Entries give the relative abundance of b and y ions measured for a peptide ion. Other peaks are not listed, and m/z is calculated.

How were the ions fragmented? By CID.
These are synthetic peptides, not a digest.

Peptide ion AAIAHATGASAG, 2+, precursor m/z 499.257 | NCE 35
mz = 461.741 | I = 100 | annotation = b11 2+
mz = 764.405 | I = 44 | annotation = b9
mz = 426.222 | I = 36 | annotation = b10 2+
mz = 851.437 | I = 33 | annotation = b10
mz = 428.220 | I = 17 | annotation = y10 2+
mz = 636.346 | I = 15 | annotation = b7
mz = 234.108 | I = 13 | annotation = y3
mz = 464.262 | I = 8 | annotation = b5
mz = 362.167 | I = 7 | annotation = y5
mz = 742.348 | I = 7 | annotation = y9
mz = 463.215 | I = 6 | annotation = y6
mz = 693.368 | I = 6 | annotation = b8
mz = 535.299 | I = 4 | annotation = b6
mz = 855.432 | I = 4 | annotation = y10
mz = 147.076 | I = 3 | annotation = y2
mz = 534.252 | I = 3 | annotation = y7
mz = 671.311 | I = 3 | annotation = y8
mz = 256.166 | I = 2 | annotation = b3
mz = 305.146 | I = 2 | annotation = y4
mz = 371.678 | I = 2 | annotation = y9 2+
mz = 382.706 | I = 2 | annotation = b9 2+
mz = 327.203 | I = 1 | annotation = b4

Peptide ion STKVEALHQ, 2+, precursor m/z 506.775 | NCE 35
mz = 412.735 | I = 100 | annotation = y7 2+
mz = 696.367 | I = 85 | annotation = y6
mz = 433.740 | I = 54 | annotation = b8 2+
mz = 597.299 | I = 54 | annotation = y5
mz = 866.473 | I = 46 | annotation = b8
mz = 416.250 | I = 35 | annotation = b4
mz = 468.257 | I = 32 | annotation = y4
mz = 284.135 | I = 28 | annotation = y2
mz = 729.414 | I = 28 | annotation = b7
mz = 545.293 | I = 17 | annotation = b5
mz = 397.219 | I = 12 | annotation = y3
mz = 463.259 | I = 12 | annotation = y8 2+
mz = 317.182 | I = 11 | annotation = b3
mz = 824.462 | I = 11 | annotation = y7
mz = 147.076 | I = 9 | annotation = y1
mz = 299.153 | I = 9 | annotation = y5 2+
mz = 616.330 | I = 8 | annotation = b6
mz = 189.087 | I = 5 | annotation = b2
mz = 348.687 | I = 3 | annotation = y6 2+

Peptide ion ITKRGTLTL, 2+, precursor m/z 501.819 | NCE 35
mz = 445.277 | I = 100 | annotation = y8 2+
mz = 436.272 | I = 49 | annotation = b8 2+
mz = 770.488 | I = 43 | annotation = b7
mz = 657.404 | I = 28 | annotation = b6
mz = 394.753 | I = 22 | annotation = y7 2+
mz = 233.150 | I = 21 | annotation = y2
mz = 788.499 | I = 19 | annotation = y7
mz = 215.139 | I = 15 | annotation = b2
mz = 385.748 | I = 14 | annotation = b7 2+
mz = 889.547 | I = 10 | annotation = y8
mz = 556.357 | I = 9 | annotation = b5
mz = 660.404 | I = 9 | annotation = y6
mz = 871.536 | I = 5 | annotation = b8
mz = 329.206 | I = 4 | annotation = b6 2+
mz = 346.234 | I = 1 | annotation = y3

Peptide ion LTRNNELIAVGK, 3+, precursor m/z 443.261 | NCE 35
mz = 487.324 | I = 100 | annotation = y5
mz = 365.229 | I = 64 | annotation = y7 2+
mz = 421.230 | I = 64 | annotation = b7 2+
mz = 374.240 | I = 60 | annotation = y4
mz = 600.408 | I = 55 | annotation = y6
mz = 607.846 | I = 27 | annotation = y11 2+
mz = 557.322 | I = 22 | annotation = y10 2+
mz = 599.326 | I = 21 | annotation = b5
mz = 728.369 | I = 19 | annotation = b6
mz = 841.453 | I = 12 | annotation = b7
mz = 244.166 | I = 11 | annotation = y5 2+
mz = 300.708 | I = 11 | annotation = y6 2+
mz = 422.250 | I = 11 | annotation = y8 2+
mz = 477.772 | I = 11 | annotation = b8 2+
mz = 303.203 | I = 9 | annotation = y3
mz = 729.451 | I = 9 | annotation = y7
mz = 513.291 | I = 8 | annotation = b9 2+
mz = 204.134 | I = 5 | annotation = y2
mz = 371.240 | I = 5 | annotation = b3
mz = 215.139 | I = 4 | annotation = b2
mz = 591.336 | I = 4 | annotation = b11 2+
mz = 485.283 | I = 3 | annotation = b4
mz = 186.124 | I = 2 | annotation = b3 2+
mz = 243.145 | I = 2 | annotation = b4 2+
mz = 562.825 | I = 2 | annotation = b10 2+
mz = 147.113 | I = 1 | annotation = y1
mz = 479.272 | I = 1 | annotation = y9 2+

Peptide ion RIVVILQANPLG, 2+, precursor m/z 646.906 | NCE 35
mz = 1007.636 | I = 100 | annotation = b9
mz = 609.390 | I = 93 | annotation = b11 2+
mz = 552.848 | I = 84 | annotation = b10 2+
mz = 581.413 | I = 74 | annotation = b5
mz = 286.176 | I = 43 | annotation = y3
mz = 712.399 | I = 30 | annotation = y7
mz = 822.556 | I = 28 | annotation = b7
mz = 599.315 | I = 26 | annotation = y6
mz = 893.593 | I = 26 | annotation = b8
mz = 694.497 | I = 24 | annotation = b6
mz = 504.322 | I = 21 | annotation = b9 2+
mz = 400.219 | I = 14 | annotation = y4
mz = 468.329 | I = 14 | annotation = b4
mz = 471.256 | I = 10 | annotation = y5
mz = 825.483 | I = 9 | annotation = y8
mz = 369.261 | I = 8 | annotation = b3
mz = 1104.689 | I = 7 | annotation = b10
mz = 924.551 | I = 6 | annotation = y9
mz = 447.300 | I = 4 | annotation = b8 2+
mz = 270.192 | I = 2 | annotation = b2
mz = 347.752 | I = 2 | annotation = b6 2+
mz = 411.782 | I = 2 | annotation = b7 2+
mz = 1023.620 | I = 1 | annotation = y10

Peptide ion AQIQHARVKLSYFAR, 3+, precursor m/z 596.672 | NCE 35
mz = 794.957 | I = 100 | annotation = y13 2+
mz = 738.415 | I = 57 | annotation = y12 2+
mz = 674.386 | I = 22 | annotation = y11 2+
mz = 756.404 | I = 20 | annotation = y6
mz = 605.856 | I = 16 | annotation = y10 2+
mz = 643.320 | I = 15 | annotation = y5
mz = 516.807 | I = 13 | annotation = b9 2+
mz = 578.305 | I = 12 | annotation = b5
mz = 573.349 | I = 11 | annotation = b10 2+
mz = 570.338 | I = 8 | annotation = y9 2+
mz = 200.103 | I = 7 | annotation = b2
mz = 403.225 | I = 7 | annotation = b7 2+
mz = 556.288 | I = 5 | annotation = y4
mz = 807.449 | I = 5 | annotation = b14 2+
mz = 313.187 | I = 4 | annotation = b3
mz = 452.759 | I = 3 | annotation = b8 2+
mz = 616.865 | I = 3 | annotation = b11 2+
mz = 649.342 | I = 3 | annotation = b6
mz = 884.499 | I = 3 | annotation = y7
mz = 393.224 | I = 2 | annotation = y3
mz = 442.753 | I = 2 | annotation = y7 2+
mz = 492.287 | I = 2 | annotation = y8 2+
mz = 698.396 | I = 2 | annotation = b12 2+
mz = 904.511 | I = 2 | annotation = b8
mz = 983.567 | I = 2 | annotation = y8
mz = 175.119 | I = 1 | annotation = y1
mz = 771.931 | I = 1 | annotation = b13 2+

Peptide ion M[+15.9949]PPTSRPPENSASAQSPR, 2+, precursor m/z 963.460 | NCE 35
mz = 1240.592 | I = 100 | annotation = y12
mz = 917.444 | I = 75 | annotation = y9
mz = 841.416 | I = 38 | annotation = y16 2+
mz = 686.329 | I = 25 | annotation = b6
mz = 889.943 | I = 25 | annotation = y17 2+
mz = 1009.477 | I = 25 | annotation = b9

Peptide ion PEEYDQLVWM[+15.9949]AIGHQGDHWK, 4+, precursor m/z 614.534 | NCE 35
mz = 741.341 | I = 100 | annotation = y12 2+
mz = 790.875 | I = 46 | annotation = y13 2+
mz = 494.563 | I = 27 | annotation = y12 3+
mz = 875.378 | I = 22 | annotation = b7
mz = 762.294 | I = 19 | annotation = b6
mz = 648.301 | I = 18 | annotation = y11 2+
mz = 527.586 | I = 13 | annotation = y13 3+
mz = 574.783 | I = 13 | annotation = y10 2+
mz = 847.417 | I = 9 | annotation = y14 2+
mz = 974.447 | I = 8 | annotation = b8
mz = 482.723 | I = 7 | annotation = y8 2+
mz = 539.265 | I = 6 | annotation = y9 2+
mz = 565.280 | I = 5 | annotation = y14 3+
mz = 634.235 | I = 5 | annotation = b5
mz = 432.536 | I = 2 | annotation = y11 3+
mz = 454.212 | I = 2 | annotation = y7 2+
mz = 470.251 | I = 2 | annotation = y3
mz = 519.209 | I = 2 | annotation = b4
mz = 642.299 | I = 2 | annotation = y5
mz = 708.314 | I = 2 | annotation = b18 3+
mz = 743.678 | I = 2 | annotation = y18 3+
mz = 356.145 | I = 1 | annotation = b3
mz = 700.663 | I = 1 | annotation = y17 3+
mz = 770.358 | I = 1 | annotation = y6
mz = 843.385 | I = 1 | annotation = b14 2+
mz = 993.439 | I = 1 | annotation = b17 2+

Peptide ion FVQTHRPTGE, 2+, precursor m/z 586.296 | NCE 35
mz = 559.283 | I = 100 | annotation = y5
mz = 797.390 | I = 94 | annotation = y7
mz = 769.410 | I = 75 | annotation = b6
mz = 696.342 | I = 65 | annotation = y6
mz = 925.449 | I = 58 | annotation = y8
mz = 512.762 | I = 54 | annotation = y9 2+
mz = 403.182 | I = 42 | annotation = y4
mz = 463.228 | I = 32 | annotation = y8 2+
mz = 247.144 | I = 22 | annotation = b2
mz = 375.203 | I = 20 | annotation = b3
mz = 484.259 | I = 15 | annotation = b8 2+
mz = 348.675 | I = 14 | annotation = y6 2+
mz = 476.250 | I = 14 | annotation = b4
mz = 613.309 | I = 11 | annotation = b5
mz = 1024.532 | I = 6 | annotation = b9
mz = 385.209 | I = 5 | annotation = b6 2+
mz = 399.199 | I = 5 | annotation = y7 2+
mz = 306.130 | I = 3 | annotation = y3

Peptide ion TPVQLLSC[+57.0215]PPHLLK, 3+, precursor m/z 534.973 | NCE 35
mz = 704.445 | I = 100 | annotation = y6
mz = 352.726 | I = 57 | annotation = y6 2+
mz = 702.905 | I = 40 | annotation = y12 2+
mz = 589.342 | I = 36 | annotation = y10 2+
mz = 652.403 | I = 28 | annotation = b6
mz = 653.371 | I = 27 | annotation = y11 2+
mz = 607.393 | I = 25 | annotation = y5
mz = 728.903 | I = 22 | annotation = b13 2+
mz = 432.742 | I = 20 | annotation = y7 2+
mz = 672.361 | I = 20 | annotation = b12 2+
mz = 476.258 | I = 19 | annotation = y8 2+
mz = 510.340 | I = 15 | annotation = y4
mz = 539.319 | I = 13 | annotation = b5
mz = 739.435 | I = 12 | annotation = b7
mz = 751.432 | I = 12 | annotation = y13 2+
mz = 426.235 | I = 11 | annotation = b4
mz = 899.466 | I = 11 | annotation = b8
mz = 298.176 | I = 9 | annotation = b3
mz = 615.819 | I = 9 | annotation = b11 2+
mz = 951.508 | I = 9 | annotation = y8
mz = 864.476 | I = 8 | annotation = y7
mz = 199.108 | I = 6 | annotation = b2
mz = 260.197 | I = 5 | annotation = y2
mz = 373.281 | I = 3 | annotation = y3
mz = 255.674 | I = 2 | annotation = y4 2+
mz = 304.200 | I = 2 | annotation = y5 2+
mz = 187.144 | I = 1 | annotation = y3 2+

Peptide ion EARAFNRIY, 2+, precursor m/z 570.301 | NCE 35
mz = 505.780 | I = 100 | annotation = y8 2+
mz = 479.764 | I = 52 | annotation = b8 2+
mz = 423.222 | I = 36 | annotation = b7 2+
mz = 470.262 | I = 30 | annotation = y7 2+
mz = 939.516 | I = 28 | annotation = y7
mz = 958.522 | I = 21 | annotation = b8
mz = 182.081 | I = 18 | annotation = y1
mz = 783.415 | I = 12 | annotation = y6
mz = 201.087 | I = 11 | annotation = b2
mz = 283.158 | I = 8 | annotation = y4 2+
mz = 712.378 | I = 7 | annotation = y5
mz = 451.266 | I = 6 | annotation = y3
mz = 357.188 | I = 5 | annotation = b3
mz = 1010.553 | I = 5 | annotation = y8
mz = 428.225 | I = 4 | annotation = b4
mz = 295.165 | I = 3 | annotation = y2
mz = 392.211 | I = 3 | annotation = y6 2+
mz = 345.172 | I = 2 | annotation = b6 2+
mz = 565.309 | I = 2 | annotation = y4
mz = 689.337 | I = 2 | annotation = b6
mz = 845.438 | I = 2 | annotation = b7